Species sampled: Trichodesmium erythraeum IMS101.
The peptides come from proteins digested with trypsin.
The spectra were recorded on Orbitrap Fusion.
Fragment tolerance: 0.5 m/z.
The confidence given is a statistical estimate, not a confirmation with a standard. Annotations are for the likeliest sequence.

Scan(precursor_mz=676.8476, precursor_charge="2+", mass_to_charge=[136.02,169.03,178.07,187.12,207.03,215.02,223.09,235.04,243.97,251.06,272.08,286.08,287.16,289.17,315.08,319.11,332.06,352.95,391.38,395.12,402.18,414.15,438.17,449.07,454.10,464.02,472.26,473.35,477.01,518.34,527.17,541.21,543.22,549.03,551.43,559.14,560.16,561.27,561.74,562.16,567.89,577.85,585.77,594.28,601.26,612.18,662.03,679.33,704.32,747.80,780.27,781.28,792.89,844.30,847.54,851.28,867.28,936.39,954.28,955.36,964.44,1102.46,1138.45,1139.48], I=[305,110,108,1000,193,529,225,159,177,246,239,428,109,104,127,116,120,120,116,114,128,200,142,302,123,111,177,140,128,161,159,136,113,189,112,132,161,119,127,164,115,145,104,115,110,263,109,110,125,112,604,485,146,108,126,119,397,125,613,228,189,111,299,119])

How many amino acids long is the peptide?
Number of residues: 13.

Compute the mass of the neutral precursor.
The calculation (m/z − 1.00728) × 2 returns 1351.681 Da.

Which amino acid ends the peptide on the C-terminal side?
Lysine (K).

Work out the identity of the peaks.
y4+ at 449.07; y5+ at 612.18; y7+ at 780.27; y8+ at 867.28; y9+ at 954.28; y11+ at 1138.45; b2+ at 215.02; b3+ at 286.08; a2+ at 187.12; imm Y at 136.02; y9+ isotope at 955.36; y11+ isotope at 1139.48

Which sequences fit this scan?
TIALSSPAYAC[Carbamidomethyl]AK (firm)

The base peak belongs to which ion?
m/z 187.12 is labelled a2+, which refers to the first 2 residues (TI), charge 1+, minus CO.

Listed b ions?
b2 and b3.

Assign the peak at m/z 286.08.
m/z 286.08 = b3+; the first 3 residues (TIA), charge 1+.